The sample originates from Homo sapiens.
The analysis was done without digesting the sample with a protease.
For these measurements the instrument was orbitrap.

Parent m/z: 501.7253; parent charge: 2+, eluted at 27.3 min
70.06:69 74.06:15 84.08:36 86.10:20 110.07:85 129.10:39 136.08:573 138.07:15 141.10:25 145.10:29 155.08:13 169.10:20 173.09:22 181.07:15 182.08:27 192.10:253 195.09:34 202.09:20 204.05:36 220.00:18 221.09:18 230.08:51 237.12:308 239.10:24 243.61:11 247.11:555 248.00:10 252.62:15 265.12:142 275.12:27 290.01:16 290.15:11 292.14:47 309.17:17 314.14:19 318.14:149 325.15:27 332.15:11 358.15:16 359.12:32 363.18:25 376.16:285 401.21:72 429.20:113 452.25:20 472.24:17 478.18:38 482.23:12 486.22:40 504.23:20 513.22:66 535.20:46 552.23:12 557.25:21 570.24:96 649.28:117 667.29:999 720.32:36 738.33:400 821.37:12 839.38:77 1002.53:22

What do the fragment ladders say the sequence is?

Precursor record: m/z 501.7253 | charge 2+ | neutral mass 1001.436 Da.

y series, read from the C-terminus, beginning at water plus a proton (19.018):
y1 182.08: +163.06 = Y
y2 239.10: +57.02 = G
y3 376.16: +137.06 = H
y4 513.22: +137.06 = H
y5 570.24: +57.02 = G
y6 667.29: +97.05 = P
y7 738.33: +71.04 = A
y8 839.38: +101.05 = T
From the end of the y ladder to the whole peptide (MH+): 163.06 = Y

From a start of one proton (1.007), the b ions read from the N-terminal end:
b2 265.12: +264.11 = a gap that could be T + Y
b? 821.37: +556.25 = a gap that this step does not resolve
Between the last b ion and the whole peptide (MH+ - H2O): 163.06 = Y

Peptide: YTAPGHHGY | calculated mass: 1001.436 Da.

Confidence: 99%
Assignments:
immonium P 70.06
immonium T 74.06
immonium H 110.07
immonium Y 136.08
internal-AP-CO 141.10
internal-TA-CO 145.10
internal-PG 155.08
internal-AP 169.10
internal-TA 173.09
y1 182.08
internal-GH 195.09
y2-H2O 221.09
a2 237.12
y2 239.10
b2-H2O 247.11
b2 265.12
internal-HH 275.12
internal-PGH 292.14
b3-H2O 318.14
internal-GHH 332.15
y3-H2O 358.15
internal-APGH 363.18
y3 376.16
internal-PGHH 429.20
internal-PGHHG 486.22
y4 513.22
y5 570.24
y6 667.29
y7 738.33
b8 821.37
y8 839.38